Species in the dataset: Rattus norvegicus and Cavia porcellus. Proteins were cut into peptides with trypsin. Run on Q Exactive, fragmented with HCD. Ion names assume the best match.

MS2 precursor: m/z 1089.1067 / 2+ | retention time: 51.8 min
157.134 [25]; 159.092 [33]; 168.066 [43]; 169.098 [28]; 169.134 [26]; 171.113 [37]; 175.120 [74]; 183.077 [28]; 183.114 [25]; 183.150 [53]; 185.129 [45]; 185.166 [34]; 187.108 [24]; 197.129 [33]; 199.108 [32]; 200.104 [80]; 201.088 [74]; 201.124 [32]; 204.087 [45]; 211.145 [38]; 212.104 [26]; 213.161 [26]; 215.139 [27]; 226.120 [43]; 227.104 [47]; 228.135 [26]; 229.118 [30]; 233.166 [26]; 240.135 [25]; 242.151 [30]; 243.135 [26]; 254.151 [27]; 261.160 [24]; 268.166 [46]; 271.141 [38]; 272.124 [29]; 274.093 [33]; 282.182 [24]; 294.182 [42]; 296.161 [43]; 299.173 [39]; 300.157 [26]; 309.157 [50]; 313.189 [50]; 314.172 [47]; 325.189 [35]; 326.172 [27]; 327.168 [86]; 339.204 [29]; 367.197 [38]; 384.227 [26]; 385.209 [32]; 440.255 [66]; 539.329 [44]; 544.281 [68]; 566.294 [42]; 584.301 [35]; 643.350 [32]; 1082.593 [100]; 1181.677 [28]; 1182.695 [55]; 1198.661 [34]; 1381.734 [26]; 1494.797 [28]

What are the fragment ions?
y2 +FK 294.182; y4 +SY 544.281; y5 +V 643.350; y9 1082.593; y10 +V 1181.677; y12 +AE 1381.734; y13 +L 1494.797; b2 +EA 201.088; b3 +L 314.172; b4 +A 385.209; b6 +QA 584.301; b2-H2O 183.077; b3-H2O 296.161; b4-H2O 367.197; b6-H2O 566.294; int(AQA) 271.141; int(QAV) 299.173; int(AEV) 300.157; int(PTQ-H2O) 309.157; int(LAQ) 313.189; int(EVP) 326.172; int(PTQ) 327.168; int(ALAQ) 384.227; int(PTQL) 440.255

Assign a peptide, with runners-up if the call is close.
EALAQAVLAEVPTQLVSYFK
Probability: 0.99
Competing matches: none in contention

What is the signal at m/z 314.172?
Peak m/z 314.172 -> b3: the first 3 residues (EAL), charge 1+.